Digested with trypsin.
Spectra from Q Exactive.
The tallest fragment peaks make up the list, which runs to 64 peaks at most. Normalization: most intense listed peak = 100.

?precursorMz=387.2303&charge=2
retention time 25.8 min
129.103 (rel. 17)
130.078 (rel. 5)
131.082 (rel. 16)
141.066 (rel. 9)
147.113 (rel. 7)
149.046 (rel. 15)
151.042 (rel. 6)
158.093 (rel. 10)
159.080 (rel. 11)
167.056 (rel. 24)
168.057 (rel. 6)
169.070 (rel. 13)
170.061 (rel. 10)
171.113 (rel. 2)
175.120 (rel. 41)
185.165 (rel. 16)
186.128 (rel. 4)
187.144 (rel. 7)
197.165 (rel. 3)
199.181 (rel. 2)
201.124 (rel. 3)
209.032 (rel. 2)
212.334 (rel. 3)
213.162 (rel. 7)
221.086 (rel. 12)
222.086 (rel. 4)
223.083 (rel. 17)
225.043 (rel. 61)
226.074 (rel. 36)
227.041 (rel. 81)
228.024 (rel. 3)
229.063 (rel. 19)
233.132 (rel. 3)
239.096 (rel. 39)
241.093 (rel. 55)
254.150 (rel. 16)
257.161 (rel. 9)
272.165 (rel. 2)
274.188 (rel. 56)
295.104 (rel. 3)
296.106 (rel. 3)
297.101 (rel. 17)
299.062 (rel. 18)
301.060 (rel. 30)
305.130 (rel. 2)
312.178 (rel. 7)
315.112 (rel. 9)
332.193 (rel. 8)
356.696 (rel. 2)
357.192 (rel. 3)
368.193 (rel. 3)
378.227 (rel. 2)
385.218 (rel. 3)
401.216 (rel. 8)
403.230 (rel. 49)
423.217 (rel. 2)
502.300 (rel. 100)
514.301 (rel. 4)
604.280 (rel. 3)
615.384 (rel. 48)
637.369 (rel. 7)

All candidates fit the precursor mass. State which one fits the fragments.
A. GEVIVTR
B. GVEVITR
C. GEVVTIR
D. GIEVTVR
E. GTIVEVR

Candidate E: GTIVEVR. Matched fragment ions of the b and y series: 1 for A, 1 for B, 1 for C, 3 for D and 6 for E.

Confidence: 99%
Fragment ions:
175.120 → y1
274.188 → y2
403.230 → y3
502.300 → y4
615.384 → y5
272.165 → b3
158.093 → y1-NH3
257.161 → y2-NH3
385.218 → y3-H2O
141.066 → b2-H2O
254.150 → b3-H2O
131.082 → a2
378.227 → precursor-H2O²⁺